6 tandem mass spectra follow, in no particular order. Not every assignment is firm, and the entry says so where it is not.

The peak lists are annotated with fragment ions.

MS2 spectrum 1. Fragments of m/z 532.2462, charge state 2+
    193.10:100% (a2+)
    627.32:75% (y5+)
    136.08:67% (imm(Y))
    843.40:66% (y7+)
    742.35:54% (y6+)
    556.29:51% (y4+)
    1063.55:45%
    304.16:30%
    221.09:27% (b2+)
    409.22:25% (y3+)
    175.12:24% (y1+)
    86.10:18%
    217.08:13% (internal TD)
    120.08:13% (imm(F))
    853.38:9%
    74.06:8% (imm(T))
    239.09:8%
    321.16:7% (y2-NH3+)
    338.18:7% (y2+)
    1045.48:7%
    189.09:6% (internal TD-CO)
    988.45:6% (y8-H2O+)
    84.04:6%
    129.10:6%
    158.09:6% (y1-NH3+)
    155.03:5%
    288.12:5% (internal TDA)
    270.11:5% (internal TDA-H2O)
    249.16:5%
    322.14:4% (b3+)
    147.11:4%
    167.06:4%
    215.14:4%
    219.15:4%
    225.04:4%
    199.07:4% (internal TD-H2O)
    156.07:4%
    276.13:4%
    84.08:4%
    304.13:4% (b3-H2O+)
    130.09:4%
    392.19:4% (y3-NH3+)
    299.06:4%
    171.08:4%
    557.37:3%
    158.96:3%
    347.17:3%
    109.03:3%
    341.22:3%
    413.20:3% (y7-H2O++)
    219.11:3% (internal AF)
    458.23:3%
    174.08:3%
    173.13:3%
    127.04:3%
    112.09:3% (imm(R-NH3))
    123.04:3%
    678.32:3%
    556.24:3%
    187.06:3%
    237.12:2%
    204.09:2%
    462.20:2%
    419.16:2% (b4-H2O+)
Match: GYTDAFAYR
Confidence in the match: confident
Alternative assignments: none
Error: +0.7 ppm
Taxon: Nitrososphaera viennensis
Order not shown by the fragments: G1-Y2

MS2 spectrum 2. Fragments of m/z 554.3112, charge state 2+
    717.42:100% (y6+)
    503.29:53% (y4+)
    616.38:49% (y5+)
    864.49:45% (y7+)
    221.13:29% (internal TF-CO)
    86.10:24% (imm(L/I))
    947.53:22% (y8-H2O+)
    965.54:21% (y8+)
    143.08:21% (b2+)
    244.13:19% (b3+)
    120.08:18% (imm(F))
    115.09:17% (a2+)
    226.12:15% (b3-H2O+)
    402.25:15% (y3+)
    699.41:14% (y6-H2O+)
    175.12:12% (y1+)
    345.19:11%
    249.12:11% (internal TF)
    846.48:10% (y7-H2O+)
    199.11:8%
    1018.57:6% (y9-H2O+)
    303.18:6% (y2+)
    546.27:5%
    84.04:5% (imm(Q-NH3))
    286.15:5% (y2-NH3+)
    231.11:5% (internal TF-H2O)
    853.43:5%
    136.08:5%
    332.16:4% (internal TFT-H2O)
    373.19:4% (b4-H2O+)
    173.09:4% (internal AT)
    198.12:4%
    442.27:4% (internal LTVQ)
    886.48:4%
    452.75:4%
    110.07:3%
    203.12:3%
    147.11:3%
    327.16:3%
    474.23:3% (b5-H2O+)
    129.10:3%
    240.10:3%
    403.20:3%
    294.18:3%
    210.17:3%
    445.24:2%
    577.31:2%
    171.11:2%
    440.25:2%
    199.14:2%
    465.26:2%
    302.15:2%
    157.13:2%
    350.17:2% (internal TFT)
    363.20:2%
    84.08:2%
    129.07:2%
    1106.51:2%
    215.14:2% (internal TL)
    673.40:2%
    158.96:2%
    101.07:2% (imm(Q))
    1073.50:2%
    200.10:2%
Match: AATFTLTVQR
Confidence in the match: confident
Alternative assignments: none
Error: -0.5 ppm
Taxon: Nitrososphaera viennensis
Order not shown by the fragments: none

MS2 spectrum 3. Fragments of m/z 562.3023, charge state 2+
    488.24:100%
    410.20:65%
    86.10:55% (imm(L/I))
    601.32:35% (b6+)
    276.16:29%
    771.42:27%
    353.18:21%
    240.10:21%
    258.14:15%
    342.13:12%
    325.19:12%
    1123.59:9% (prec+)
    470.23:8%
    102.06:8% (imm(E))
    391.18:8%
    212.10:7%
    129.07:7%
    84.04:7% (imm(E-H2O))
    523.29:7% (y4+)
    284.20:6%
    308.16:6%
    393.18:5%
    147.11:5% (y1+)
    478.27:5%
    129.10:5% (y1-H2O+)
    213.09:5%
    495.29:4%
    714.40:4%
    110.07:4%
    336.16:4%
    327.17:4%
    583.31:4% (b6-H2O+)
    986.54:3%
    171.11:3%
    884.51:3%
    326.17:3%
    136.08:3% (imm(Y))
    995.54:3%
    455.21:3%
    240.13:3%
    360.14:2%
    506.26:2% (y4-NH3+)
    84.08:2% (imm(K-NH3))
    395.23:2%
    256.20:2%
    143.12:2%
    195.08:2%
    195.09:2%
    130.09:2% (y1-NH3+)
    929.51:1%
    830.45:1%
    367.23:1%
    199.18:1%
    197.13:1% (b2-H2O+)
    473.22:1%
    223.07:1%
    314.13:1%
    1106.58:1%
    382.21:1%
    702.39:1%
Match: LTISGENYVK
Confidence in the match: possible
Alternative assignments: none

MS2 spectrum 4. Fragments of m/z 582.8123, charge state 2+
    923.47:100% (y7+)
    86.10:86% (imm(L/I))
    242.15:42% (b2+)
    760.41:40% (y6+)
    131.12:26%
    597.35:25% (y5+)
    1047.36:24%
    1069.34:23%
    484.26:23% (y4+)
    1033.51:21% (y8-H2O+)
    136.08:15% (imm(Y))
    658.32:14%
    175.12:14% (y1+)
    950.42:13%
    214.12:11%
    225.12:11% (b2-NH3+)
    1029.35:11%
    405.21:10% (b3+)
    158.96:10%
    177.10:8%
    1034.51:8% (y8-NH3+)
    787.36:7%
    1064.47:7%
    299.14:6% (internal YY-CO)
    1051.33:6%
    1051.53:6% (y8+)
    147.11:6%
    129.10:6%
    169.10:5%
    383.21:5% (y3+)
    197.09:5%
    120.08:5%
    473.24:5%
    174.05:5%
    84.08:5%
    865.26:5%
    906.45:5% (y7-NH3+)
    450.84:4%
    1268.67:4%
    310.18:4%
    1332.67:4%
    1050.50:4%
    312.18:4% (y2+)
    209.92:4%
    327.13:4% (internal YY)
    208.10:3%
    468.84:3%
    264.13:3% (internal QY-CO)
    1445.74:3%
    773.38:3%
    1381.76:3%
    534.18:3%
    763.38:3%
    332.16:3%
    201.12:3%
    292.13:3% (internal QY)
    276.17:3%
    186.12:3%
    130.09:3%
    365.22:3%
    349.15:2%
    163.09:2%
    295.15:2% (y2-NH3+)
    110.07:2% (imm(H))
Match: IQYYITAHR
Confidence in the match: confident
Alternative assignments: none
Error: +1.1 ppm
Taxon: Nitrososphaera viennensis
Order not shown by the fragments: none

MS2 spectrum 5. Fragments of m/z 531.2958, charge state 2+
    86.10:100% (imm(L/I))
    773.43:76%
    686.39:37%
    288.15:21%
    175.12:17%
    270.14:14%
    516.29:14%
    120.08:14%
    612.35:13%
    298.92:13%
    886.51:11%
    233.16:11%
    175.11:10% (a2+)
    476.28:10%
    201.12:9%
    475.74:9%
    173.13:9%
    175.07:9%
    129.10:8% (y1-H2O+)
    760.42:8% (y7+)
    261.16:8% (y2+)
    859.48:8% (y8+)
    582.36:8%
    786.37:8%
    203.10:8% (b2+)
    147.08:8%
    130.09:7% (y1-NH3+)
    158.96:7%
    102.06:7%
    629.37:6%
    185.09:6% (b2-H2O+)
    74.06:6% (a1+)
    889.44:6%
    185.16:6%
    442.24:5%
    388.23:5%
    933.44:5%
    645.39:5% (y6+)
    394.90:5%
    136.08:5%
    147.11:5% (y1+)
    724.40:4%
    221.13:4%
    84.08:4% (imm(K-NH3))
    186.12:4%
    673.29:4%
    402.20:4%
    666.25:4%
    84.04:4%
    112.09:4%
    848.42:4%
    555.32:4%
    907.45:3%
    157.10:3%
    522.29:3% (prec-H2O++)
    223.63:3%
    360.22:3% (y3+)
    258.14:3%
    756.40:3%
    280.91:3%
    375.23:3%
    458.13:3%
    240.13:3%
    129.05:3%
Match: TTVDTLAVNK
Confidence in the match: probable
Alternative assignments: none
Error: +0.6 ppm
Taxon: Nitrososphaera viennensis
Order not shown by the fragments: T5-A7
Likely co-fragmented peptide: SSISGLQVNR, charge 2, m/z 530.79; its peaks: b2+ 175.07, y1+ 175.12, y3+ 388.23, y4+ 516.29, y5+ 629.37, y6+ 686.39, y7+ 773.43, y8+ 886.51

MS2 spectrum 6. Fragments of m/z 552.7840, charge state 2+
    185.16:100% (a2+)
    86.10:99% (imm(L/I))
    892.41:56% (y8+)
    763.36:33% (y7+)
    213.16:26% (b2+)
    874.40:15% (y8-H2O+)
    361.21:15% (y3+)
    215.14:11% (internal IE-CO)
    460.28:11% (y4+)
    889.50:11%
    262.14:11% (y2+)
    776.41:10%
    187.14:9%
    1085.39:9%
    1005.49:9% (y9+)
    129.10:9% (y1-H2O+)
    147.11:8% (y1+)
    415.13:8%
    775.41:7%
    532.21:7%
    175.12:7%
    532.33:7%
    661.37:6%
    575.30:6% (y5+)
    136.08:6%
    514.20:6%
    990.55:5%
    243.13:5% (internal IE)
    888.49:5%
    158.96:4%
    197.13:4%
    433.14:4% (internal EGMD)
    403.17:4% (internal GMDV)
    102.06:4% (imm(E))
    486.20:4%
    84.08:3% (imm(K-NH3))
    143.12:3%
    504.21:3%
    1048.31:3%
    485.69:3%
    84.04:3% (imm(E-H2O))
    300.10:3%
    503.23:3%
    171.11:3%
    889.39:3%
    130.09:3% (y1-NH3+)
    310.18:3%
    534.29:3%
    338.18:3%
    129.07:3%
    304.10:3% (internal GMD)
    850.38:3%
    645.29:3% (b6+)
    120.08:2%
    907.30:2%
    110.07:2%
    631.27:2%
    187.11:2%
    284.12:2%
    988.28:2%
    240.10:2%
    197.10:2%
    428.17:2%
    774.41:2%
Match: VIEGMDVVDK
Confidence in the match: confident
Alternative assignments: none
Error: +0.2 ppm
Taxon: Nitrososphaera viennensis
Order not shown by the fragments: G4-M5

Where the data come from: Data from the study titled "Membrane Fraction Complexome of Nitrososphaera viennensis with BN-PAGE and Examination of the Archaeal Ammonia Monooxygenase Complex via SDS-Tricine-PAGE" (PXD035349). Species of origin: Nitrososphaera viennensis EN76. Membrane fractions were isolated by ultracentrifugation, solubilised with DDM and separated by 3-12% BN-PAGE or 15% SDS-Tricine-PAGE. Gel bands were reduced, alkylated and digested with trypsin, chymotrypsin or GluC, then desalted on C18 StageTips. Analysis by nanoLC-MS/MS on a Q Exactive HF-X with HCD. Digestion of the proteins employed trypsin. Charge deconvolution was applied to those fragments whose charge was readable.